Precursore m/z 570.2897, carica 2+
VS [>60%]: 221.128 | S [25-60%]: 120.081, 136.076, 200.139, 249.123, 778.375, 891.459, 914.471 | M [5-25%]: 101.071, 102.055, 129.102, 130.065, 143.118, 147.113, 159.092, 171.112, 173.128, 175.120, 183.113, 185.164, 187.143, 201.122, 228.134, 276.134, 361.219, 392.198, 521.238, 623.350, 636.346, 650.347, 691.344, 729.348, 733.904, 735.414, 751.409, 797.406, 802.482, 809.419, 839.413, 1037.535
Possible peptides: {"TFLSGIENMK": 0.99}
Calculated mass: 1138.5692 Da
Mass error: -3.9 ppm
Matched intensity: 55%
Backbone bonds with an ion: 6 of 9
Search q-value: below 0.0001
Neutral mass: 1138.565 Da
Order not fixed by the main ion series: T1-F2, G5-I6, N8-M9
Peaks accounted for:
* 102.055 = Imm-E
* 120.081 = Imm-F
* 129.102 = y1-H2O+
* 143.118 = int(GI-CO)
* 147.113 = y1+
* 171.112 = int(GI)
* 173.128 = int(LS-CO)
* 183.113 = int(LS-H2O)
* 201.122 = int(LS)
* 221.128 = a2+
* 249.123 = b2+
* 392.198 = y3+
* 521.238 = y4+
* 691.344 = y6+
* 778.375 = y7+
* 891.459 = y8+

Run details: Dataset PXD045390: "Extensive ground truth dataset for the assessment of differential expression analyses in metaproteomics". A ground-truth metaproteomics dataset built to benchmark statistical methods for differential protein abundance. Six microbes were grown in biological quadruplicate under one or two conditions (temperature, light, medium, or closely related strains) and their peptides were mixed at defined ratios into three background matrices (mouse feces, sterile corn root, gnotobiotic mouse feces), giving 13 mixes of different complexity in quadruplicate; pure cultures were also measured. Proteolysis: trypsin. Run on Orbitrap Exploris 480, fragmented with HCD.